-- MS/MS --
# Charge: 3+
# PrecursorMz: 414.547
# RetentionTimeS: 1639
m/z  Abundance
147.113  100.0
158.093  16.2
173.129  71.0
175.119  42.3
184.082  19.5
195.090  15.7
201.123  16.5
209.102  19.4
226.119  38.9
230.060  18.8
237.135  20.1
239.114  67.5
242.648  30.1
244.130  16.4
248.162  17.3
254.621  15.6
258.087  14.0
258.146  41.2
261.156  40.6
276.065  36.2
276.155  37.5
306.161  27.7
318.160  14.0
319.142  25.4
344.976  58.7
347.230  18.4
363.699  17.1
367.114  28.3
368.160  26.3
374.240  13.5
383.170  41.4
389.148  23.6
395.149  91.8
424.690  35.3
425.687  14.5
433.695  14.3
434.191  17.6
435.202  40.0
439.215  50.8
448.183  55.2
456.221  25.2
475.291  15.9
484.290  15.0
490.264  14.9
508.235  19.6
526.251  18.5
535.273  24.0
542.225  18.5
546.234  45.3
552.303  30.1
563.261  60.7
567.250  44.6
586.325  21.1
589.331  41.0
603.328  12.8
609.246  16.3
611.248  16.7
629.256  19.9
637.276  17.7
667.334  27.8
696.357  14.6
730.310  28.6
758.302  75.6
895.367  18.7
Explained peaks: 147.113 = y1, 276.155 = y2, 439.215 = y3, 526.251 = y4, 696.357 = y6, 201.123 = b2, 258.146 = y2-H2O, 508.235 = y4-H2O, 254.621 = y4-H2O^2, 173.129 = a2
Possible identities:
- SLHAHGLSYEK (confidence 99%)
Modified residues: none
Chemical formula: C55H84N16O17
Calculated monoisotopic mass: 1240.6200 Da
Matched intensity: 20%
Backbone bonds with an ion: 6 of 10
Taxon: Mus musculus
Precursor neutral mass: 1240.619 Da
Peptide ends: one end was not made by the enzyme
Residues the ladder does not order: S1-L2, H3-H5, G6-L7

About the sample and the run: Sample: Mus musculus. Conditions of this sample: genotype: wild type; material: platelet releasate; treatment: thrombin 0.5 U/ml; time: 5 min; sex: male. Digestion: trypsin. Fragmentation was carried out by HCD, with Q Exactive HF as the instrument.